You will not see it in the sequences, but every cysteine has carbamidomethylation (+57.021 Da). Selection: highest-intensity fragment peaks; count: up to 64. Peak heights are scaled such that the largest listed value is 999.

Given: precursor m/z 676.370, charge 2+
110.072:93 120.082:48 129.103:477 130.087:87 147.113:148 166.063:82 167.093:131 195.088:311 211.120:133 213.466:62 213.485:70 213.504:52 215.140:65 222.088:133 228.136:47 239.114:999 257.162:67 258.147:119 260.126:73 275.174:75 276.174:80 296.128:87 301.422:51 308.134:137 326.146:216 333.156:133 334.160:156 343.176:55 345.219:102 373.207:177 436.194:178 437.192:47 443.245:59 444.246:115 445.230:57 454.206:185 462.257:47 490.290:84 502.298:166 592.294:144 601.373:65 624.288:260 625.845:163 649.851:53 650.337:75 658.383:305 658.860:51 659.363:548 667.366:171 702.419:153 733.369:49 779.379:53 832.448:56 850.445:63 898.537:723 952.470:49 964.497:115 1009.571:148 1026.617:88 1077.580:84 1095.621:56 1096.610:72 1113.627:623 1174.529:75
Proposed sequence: THSQPVTVNLQK - confident, 99%
Modifications: none
Monoisotopic mass: 1350.7256 Da
Explained intensity: 60%
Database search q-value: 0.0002
From protein: Alpha-mannosidase (man2b1, A0A8M2BH83)
Protein positions: 908-919
Protein's organism: Danio rerio
Labelled peaks:
ion	m/z
b2	239.114
y8	898.537
y10	1113.627
y1-18	129.103
b3	326.146
b4	454.206
b4-18	436.194
precursor-18^2+	667.366
y4	502.298
y11^2+	625.845
y6	702.419
y1	147.113
y9-17	1009.571
b3-18	308.134
a2	211.120
y2-17	258.147
b9	964.497
Imm-H	110.072
y1-17	130.087
b10	1077.580
y2	275.174
b6	650.337
y10-17	1096.610
y2-18	257.162
y5	601.373
b8	850.445
b8-18	832.448
y10-18	1095.621
b7-18	733.369
internal NL	228.136

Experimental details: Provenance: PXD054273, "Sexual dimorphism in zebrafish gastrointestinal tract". The sample was prepared from Danio rerio. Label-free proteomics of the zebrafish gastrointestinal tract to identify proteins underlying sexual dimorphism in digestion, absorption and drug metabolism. Sample details: material: gastrointestinal tract. The digest was prepared with trypsin. Fragmentation was carried out by HCD, with Q Exactive HF as the instrument.